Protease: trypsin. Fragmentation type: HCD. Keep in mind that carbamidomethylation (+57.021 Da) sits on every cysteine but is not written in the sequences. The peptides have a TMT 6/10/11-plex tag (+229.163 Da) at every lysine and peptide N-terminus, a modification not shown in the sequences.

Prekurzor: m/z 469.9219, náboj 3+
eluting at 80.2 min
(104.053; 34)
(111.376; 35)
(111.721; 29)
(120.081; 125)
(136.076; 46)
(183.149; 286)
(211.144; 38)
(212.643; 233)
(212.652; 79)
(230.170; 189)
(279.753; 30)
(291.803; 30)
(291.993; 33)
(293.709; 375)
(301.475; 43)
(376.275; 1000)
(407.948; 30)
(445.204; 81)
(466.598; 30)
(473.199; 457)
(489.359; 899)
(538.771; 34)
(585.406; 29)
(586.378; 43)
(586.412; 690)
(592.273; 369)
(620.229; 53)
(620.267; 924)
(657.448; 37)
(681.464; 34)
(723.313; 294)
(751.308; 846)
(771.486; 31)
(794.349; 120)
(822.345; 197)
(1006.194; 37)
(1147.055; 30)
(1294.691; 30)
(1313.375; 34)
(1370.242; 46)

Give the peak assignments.
Imm-M (104.053), Imm-F (120.081), Imm-Y (136.076), int. PL-28 (183.149), int. PL (211.144), cleaved tag (230.170), y3(2+) (293.709), y1 (376.275), a1 (445.204), b1 (473.199), y2 (489.359), y3 (586.412), a2 (592.273), b2 (620.267), y4 (657.448), a3 (723.313), b3 (751.308), a4 (794.349), b4 (822.345)

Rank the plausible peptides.
Y[Phospho]FMAPLK 0.99

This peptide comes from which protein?
Guanine nucleotide exchange factor VAV3 (VAV3, Q9UKW4), residues 217 to 223.

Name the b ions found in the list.
b1, b2, b3 and b4.